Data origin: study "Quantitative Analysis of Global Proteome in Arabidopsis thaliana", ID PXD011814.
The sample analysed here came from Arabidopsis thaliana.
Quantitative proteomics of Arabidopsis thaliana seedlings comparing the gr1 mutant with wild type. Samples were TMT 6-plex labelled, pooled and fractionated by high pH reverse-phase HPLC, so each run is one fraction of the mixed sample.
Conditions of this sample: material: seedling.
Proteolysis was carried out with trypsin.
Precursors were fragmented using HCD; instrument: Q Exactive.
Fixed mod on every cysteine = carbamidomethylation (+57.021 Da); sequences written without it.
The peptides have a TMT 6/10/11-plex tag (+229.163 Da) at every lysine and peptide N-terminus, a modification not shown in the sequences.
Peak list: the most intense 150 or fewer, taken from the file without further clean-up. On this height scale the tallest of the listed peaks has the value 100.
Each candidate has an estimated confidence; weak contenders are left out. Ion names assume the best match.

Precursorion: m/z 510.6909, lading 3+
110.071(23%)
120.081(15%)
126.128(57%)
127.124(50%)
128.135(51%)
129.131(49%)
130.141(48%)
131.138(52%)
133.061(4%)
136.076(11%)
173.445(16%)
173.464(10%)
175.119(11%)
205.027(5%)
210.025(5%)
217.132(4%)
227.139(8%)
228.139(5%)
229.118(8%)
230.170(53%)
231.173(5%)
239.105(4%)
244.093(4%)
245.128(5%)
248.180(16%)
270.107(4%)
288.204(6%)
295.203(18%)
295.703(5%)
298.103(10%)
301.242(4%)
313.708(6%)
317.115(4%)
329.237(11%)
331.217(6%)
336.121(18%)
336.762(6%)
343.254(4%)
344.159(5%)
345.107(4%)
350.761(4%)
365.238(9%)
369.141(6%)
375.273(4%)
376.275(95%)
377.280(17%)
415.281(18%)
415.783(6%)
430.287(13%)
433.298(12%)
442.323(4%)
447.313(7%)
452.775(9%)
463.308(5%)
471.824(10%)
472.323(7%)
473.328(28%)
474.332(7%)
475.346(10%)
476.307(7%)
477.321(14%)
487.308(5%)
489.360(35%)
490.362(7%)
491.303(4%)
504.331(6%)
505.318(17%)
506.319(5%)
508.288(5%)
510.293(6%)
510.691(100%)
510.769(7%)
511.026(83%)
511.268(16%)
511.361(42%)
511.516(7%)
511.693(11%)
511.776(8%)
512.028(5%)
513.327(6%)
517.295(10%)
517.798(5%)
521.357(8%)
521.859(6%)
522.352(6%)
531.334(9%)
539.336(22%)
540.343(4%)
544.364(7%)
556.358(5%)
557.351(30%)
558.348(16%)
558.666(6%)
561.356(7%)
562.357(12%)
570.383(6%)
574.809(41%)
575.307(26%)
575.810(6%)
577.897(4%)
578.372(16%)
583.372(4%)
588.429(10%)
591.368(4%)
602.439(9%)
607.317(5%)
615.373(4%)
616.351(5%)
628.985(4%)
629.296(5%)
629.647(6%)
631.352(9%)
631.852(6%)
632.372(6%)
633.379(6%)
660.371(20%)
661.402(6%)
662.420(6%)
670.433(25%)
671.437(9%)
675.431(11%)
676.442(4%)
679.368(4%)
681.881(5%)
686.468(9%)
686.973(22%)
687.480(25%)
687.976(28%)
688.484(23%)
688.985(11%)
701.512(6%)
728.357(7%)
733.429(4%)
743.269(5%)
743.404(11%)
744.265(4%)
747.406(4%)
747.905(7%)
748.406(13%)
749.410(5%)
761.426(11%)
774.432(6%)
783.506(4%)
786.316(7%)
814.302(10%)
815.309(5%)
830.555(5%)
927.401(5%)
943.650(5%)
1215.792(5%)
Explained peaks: 376.275 y1 | 489.360 y2 | 588.429 y3 | 701.512 y4 | 830.555 y5 | 350.761 b2++ | 415.281 b3++ | 471.824 b4++ | 521.357 b5++ | 577.897 b6++ | 463.308 b4-NH3++ | 510.691 precursor+++ | 230.170 intact tag | 126.128 reporter | 127.124 reporter | 128.135 reporter | 129.131 reporter | 130.141 reporter | 131.138 reporter | 231.173 intact tag iso1 | 377.280 y1 iso1 | 415.783 b3++ iso1 | 472.323 b4++ iso1 | 490.362 y2 iso1 | 511.026 precursor+++ iso1 | 511.361 precursor+++ iso2 | 511.693 precursor+++ iso3 | 521.859 b5++ iso1
Match: KLELVIK
How sure: low, 45%
Other contenders: KIELVIK [low, 45%]
Neutral mass: 1529.051 Da